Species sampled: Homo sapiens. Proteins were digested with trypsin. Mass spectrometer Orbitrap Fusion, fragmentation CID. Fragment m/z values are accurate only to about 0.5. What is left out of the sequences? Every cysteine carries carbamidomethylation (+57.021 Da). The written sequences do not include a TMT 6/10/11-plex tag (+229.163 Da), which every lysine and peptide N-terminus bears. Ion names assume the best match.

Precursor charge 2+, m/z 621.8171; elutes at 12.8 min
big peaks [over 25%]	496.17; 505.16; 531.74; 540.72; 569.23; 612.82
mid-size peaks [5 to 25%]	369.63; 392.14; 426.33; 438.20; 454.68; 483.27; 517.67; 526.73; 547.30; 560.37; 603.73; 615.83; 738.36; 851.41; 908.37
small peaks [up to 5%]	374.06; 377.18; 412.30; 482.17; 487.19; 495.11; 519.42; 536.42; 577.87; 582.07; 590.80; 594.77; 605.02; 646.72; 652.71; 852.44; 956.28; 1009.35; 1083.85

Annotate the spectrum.
392.14 y5; 505.16 y6; 438.20 b2; 495.11 b3; 738.36 b5; 851.41 b6; 426.33 b6++; 908.37 b7; 454.68 b7++; 1009.35 b8; 540.72 b9++; 569.23 b10++; 374.06 y5-H2O; 487.19 y6-H2O; 612.82 precursor-H2O++; 852.44 b6 M+1

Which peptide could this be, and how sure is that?
AHGQDLGTAGS [99%]

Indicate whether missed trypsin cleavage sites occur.
None.